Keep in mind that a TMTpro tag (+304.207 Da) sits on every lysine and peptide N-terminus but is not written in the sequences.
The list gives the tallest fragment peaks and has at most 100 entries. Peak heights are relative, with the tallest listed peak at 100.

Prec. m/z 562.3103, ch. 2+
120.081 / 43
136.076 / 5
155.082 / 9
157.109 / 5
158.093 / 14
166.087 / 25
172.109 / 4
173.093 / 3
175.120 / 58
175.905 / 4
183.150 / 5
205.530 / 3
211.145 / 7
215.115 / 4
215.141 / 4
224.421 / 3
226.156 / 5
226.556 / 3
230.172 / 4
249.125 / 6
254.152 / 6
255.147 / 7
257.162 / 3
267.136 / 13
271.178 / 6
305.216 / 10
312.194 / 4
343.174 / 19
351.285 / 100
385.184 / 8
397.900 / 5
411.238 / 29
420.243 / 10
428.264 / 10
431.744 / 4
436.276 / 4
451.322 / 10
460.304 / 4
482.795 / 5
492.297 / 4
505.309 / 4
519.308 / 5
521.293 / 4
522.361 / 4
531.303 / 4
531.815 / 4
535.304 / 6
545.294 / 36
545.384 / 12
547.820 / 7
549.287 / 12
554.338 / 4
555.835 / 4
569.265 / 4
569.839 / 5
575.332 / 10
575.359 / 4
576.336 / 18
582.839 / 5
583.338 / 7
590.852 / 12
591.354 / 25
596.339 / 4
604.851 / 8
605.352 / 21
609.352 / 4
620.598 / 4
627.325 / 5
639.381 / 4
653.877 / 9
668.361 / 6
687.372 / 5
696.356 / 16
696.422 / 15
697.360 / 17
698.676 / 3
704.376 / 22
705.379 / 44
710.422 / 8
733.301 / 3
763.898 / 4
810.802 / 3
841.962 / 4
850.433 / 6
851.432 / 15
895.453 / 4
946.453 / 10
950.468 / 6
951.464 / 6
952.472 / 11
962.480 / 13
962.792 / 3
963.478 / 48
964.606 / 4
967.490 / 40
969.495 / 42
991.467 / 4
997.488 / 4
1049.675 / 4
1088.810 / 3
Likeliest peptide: DEFPGVR - very high
Error: +5.9 ppm; Matched intensity: 24%; Bonds covered: 5 of 6; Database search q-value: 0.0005; Species: Mus musculus
Matched peaks: 120.08 = Imm-F; 157.11 = y1-H2O; 158.09 = y1-NH3; 175.12 = y1; 254.15 = internal PGV; 257.16 = y2-NH3; 305.22 = intact tag; 411.24 = y4-NH3; 420.24 = b1; 428.26 = y4; 521.29 = a2; 549.29 = b2; 575.33 = y5; 668.36 = a3; 696.36 = b3; 704.38 = y6; 850.43 = b5

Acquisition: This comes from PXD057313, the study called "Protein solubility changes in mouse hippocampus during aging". The biological material was derived from Mus musculus. Experimental condition: run type: fraction series; material: hippocampus; fraction: 27. Digestion: trypsin. Spectra from Orbitrap Exploris 480, fragmentation method HCD.